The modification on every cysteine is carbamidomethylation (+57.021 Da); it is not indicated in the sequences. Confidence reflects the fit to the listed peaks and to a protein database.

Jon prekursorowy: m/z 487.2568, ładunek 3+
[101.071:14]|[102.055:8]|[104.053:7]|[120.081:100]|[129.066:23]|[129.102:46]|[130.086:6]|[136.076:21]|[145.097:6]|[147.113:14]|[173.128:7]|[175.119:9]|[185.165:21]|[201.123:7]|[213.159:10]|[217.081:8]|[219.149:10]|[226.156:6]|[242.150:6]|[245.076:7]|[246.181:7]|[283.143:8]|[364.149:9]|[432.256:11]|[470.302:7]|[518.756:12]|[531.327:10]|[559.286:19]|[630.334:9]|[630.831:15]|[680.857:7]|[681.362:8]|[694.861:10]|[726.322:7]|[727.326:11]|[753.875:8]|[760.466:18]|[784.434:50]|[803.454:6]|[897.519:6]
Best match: AGATDFIPKPWEK
Estimated confidence: 99%
Alternatives: none in contention
Formula: C69H102N16O19 | Calculated monoisotopic mass: 1458.7507 Da | Precursor mass error: -1.5 ppm | Bond coverage: 7 of 12 | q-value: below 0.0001 | Neutral mass: 1458.749 Da | Order not shown by the fragments: T4-F6, P8-K9, P10-E12
Explained peaks:
m/z 120.081: imm(F)
m/z 784.434: y(6)+
m/z 129.102: y(1)-H2O+
m/z 129.066: b(2)+
m/z 559.286: y(4)+
m/z 630.831: y(10)++
m/z 101.071: a(2)+
m/z 147.113: y(1)+
m/z 694.861: y(12)++
m/z 364.149: int TDF
m/z 283.143: b(4)-H2O+
m/z 217.081: int TD
m/z 102.055: imm(E)
m/z 130.086: y(1)-NH3+
m/z 226.156: int PK
m/z 897.519: y(7)+

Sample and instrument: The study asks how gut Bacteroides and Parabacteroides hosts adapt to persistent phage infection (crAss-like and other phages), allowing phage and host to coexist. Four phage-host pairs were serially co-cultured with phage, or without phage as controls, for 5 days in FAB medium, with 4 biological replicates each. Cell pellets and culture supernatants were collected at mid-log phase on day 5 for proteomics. Pellets and lyophilized supernatants were lysed in SDS/TEAB, reduced with DTT, alkylated with IAA and trypsin-digested on S-Trap columns. 1D nanoLC-MS/MS ran on a 75 cm C18 column with a 140 min gradient on an Orbitrap Exploris 480, top-15 DDA. Enzyme: trypsin. Mass spectrometer Orbitrap Exploris 480, fragmentation HCD.